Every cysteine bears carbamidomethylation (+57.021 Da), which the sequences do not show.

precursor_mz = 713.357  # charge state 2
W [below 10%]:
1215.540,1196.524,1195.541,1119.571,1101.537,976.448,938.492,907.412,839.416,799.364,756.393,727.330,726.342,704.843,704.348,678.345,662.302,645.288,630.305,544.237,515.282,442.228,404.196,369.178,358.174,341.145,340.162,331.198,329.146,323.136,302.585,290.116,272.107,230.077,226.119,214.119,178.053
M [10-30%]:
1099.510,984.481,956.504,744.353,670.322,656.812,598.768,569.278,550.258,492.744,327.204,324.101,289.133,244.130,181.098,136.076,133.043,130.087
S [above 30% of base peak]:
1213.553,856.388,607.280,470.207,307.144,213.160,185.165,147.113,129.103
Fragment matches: 185.165 is a2, 307.144 is y2, 856.388 is y7, 129.103 is y1-H2O, 470.207 is y3, 607.280 is y10 2+, 213.160 is b2, 1213.553 is y10, 147.113 is y1, 136.076 is Imm-Y, 984.481 is y8, 656.812 is y11 2+, 133.043 is Imm-C(cam), 670.322 is y5, 1099.510 is y9, 130.087 is y1-NH3, 956.504 is b9, 289.133 is y2-H2O, 550.258 is y9 2+, 492.744 is y8 2+, 327.204 is b3, 244.130 is DK internal, 598.768 is y10-NH3 2+, 324.101 is YC internal, 569.278 is y4, 442.228 is b4, 1196.524 is y10-NH3, 290.116 is y2-NH3, 799.364 is y6, 1119.571 is b10, 704.843 is precursor-NH3 2+, 358.174 is NDK internal, 938.492 is b9-H2O, 756.393 is b7, 230.077 is ND internal, 329.146 is VND internal, 704.348 is precursor-H2O 2+, 214.119 is VN internal, 1195.541 is y10-H2O
Peptide candidates:
* LVNDKGETVYCK (prob. 99%)
Elemental formula: C61H100N16O21S
Theoretical neutral mass: 1424.6970 Da
Bonds covered: 11 of 11
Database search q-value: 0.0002
Protein: Catalase core domain-containing protein (GEV33_012579, A0A8J6H8U8)
Protein's organism: Tenebrio molitor
Measured neutral mass: 1424.699 Da
Order not shown by the fragments: none

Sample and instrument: Sampled organism(s): Tenebrio molitor. Experimental condition: material: ovary; time: 1 days post-eclosion. Proteins were cut into peptides with trypsin. Fragmentation was carried out by HCD, with Q Exactive HF as the instrument.